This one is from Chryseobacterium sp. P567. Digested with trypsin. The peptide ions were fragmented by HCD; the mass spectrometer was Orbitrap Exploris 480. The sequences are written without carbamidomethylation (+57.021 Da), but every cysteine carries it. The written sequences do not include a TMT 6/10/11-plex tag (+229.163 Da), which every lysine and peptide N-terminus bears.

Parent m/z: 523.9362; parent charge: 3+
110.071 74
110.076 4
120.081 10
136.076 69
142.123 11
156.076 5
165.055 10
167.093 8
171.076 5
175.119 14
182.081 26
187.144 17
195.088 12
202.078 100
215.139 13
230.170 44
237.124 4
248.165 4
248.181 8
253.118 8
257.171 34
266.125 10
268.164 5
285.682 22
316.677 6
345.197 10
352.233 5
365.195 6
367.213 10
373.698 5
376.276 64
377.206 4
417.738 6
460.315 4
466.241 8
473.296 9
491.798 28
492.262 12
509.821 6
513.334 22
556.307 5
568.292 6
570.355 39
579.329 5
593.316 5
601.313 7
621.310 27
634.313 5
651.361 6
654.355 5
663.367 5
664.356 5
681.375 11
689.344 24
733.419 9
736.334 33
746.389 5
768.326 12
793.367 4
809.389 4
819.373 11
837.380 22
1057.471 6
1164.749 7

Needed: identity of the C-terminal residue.
K = lysine.

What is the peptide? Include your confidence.
DFEN[+0.9840]TYGHK
P(correct): 99%

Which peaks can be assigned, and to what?
110.071 [immonium H], 136.076 [immonium Y], 376.276 [y1], 230.170 [whole tag], 570.355 [y3], 257.171 [y2++], 736.334 [b4], 621.310 [b3], 837.380 [b5], 285.682 [y3++], 513.334 [y2], 492.262 [b2], 195.088 [int. GH], 819.373 [b5-H2O], 367.213 [y4++], 345.197 [b1], 120.081 [immonium F], 733.419 [y4], 466.241 [y6-H2O++], 167.093 [int. GH-CO], 417.738 [y5++], 1057.471 [b7], 593.316 [a3], 809.389 [a5]

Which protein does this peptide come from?
Serine hydroxymethyltransferase (glyA, A0AAD0YTT6, Chryseobacterium indologenes), residues 234 to 242 (other genes whose proteins hold it: 1).

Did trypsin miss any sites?
No, none.

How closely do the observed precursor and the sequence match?
The theoretical m/z is 523.9365, which gives an error of -0.6 ppm.